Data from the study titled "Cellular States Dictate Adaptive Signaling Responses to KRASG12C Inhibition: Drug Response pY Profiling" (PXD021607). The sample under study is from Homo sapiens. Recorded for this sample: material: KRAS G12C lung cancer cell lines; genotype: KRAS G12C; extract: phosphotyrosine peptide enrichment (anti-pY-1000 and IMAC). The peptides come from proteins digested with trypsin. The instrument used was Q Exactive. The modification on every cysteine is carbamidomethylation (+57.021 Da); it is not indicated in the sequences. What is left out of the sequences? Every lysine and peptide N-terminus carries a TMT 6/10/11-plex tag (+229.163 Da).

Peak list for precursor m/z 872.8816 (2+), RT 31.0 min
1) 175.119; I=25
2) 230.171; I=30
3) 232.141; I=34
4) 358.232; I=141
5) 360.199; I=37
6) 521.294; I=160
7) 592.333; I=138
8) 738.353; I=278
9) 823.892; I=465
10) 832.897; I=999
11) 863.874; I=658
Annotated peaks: 175.119 is y1 | 230.171 is tag ion | 232.141 is y2 | 358.232 is b1 | 360.199 is y3 | 521.294 is b2 | 592.333 is b3 | 738.353 is y6 | 823.892 is precursor-98(2+) | 863.874 is precursor-18(2+)
Likeliest peptide: QYAGY[+79.9663]DYSQQGR
Certainty: good, 95%
Mods: phosphorylation on Y5 | Mass error: +1.7 ppm | Protein: Protein YIPF5 (YIPF5, Q969M3) | Taxon: Homo sapiens | Residues the ladder does not order: G4-D6, Y7-Q9